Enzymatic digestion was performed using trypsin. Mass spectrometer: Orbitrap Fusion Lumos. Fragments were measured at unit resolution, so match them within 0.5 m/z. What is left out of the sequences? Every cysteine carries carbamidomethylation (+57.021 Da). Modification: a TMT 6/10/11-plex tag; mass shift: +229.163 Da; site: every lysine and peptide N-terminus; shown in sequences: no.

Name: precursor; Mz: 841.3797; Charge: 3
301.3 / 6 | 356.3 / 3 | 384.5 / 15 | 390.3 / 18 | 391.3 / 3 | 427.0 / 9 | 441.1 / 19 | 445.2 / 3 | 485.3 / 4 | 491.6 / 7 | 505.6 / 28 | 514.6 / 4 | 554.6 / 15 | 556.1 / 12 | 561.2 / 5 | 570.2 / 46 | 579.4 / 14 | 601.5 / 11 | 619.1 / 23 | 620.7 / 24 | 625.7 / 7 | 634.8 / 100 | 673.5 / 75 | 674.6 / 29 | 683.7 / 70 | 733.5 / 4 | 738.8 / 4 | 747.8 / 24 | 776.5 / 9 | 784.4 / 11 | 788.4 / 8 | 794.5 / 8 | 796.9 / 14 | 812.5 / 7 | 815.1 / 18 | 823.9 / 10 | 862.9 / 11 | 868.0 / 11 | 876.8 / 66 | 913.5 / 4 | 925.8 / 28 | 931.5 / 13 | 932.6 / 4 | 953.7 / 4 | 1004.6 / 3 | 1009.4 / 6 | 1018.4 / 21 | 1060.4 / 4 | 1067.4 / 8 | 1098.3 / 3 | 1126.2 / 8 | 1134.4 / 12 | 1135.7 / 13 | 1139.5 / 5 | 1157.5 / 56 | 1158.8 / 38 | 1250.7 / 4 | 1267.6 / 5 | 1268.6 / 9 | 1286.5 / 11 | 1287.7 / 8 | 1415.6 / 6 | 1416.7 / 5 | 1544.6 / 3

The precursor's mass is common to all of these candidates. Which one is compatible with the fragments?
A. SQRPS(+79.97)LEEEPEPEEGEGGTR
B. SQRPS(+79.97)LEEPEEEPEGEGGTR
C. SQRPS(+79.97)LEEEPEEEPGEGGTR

Chosen: C (SQRPS(+79.97)LEEEPEEEPGEGGTR). Matched b and y ions: 15 for A, 12 for B and 17 for C.

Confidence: strong, 95%
Marked peaks:
- 390.3: y4
- 673.5: y7 +PGE
- 931.5: y9 +EE
- 1060.4: y10 +E
- 1157.5: y11 +P
- 579.4: y11²⁺
- 1286.5: y12 +E
- 1415.6: y13 +E
- 1544.6: y14 +E
- 445.2: b2 +SQ
- 601.5: b3 +R
- 301.3: b3²⁺
- 554.6: b7²⁺
- 619.1: b8²⁺ +E
- 683.7: b9²⁺ +E
- 925.8: b13²⁺
- 1067.4: b16²⁺ +PGE
- 784.4: y8-H2O
- 1139.5: y11-H2O
- 384.5: b5-H3PO4²⁺
- 441.1: b6-H3PO4²⁺
- 505.6: b7-H3PO4²⁺
- 570.2: b8-H3PO4²⁺
- 1267.6: b9-H3PO4
- 634.8: b9-H3PO4²⁺
- 747.8: b11-H3PO4²⁺
- 876.8: b13-H3PO4²⁺
- 953.7: b15-H3PO4²⁺
- 1018.4: b16-H3PO4²⁺
- 391.3: y4 iso1
- 674.6: y7 iso1
- 932.6: y9 iso1
- 1287.7: y12 iso1
- 1416.7: y13 iso1